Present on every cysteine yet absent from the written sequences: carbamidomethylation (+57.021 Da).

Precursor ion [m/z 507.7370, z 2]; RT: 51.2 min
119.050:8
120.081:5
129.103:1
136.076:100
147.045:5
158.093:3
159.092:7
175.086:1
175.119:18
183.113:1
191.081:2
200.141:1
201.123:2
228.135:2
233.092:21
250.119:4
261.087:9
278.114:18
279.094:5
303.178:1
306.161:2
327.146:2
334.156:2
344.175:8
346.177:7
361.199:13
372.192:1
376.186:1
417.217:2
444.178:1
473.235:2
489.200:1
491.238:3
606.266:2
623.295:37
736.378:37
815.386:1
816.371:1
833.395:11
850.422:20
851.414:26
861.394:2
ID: YN(+0.98)LDFWR (favoured, 65%) or YNLDFWR picked at isotope +1 (outside chance, 35%)
Deamidation and a 13C precursor both add about 1 Da.
Source protein: GDP-L-fucose synthase (GFUS, Q13630); Residues: 82-88; Protein's organism: Homo sapiens; Neutral mass: 1013.459 Da
Assignments (best match):
y1 175.12
y2 361.20
y4 623.30
y5 736.38
y6 851.41
y1-NH3 158.09
y2-NH3 344.18
y3-NH3 491.24
y4-NH3 606.27
y6-H2O 833.40
b2-H2O 261.09
b4-H2O 489.20
FW-CO internal 306.16
FW internal 334.16
LDF internal 376.19
immonium F 120.08
immonium Y 136.08
immonium W 159.09

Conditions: The sample under study is from Homo sapiens. Digestion of the proteins employed trypsin. Ion dissociation was performed by HCD.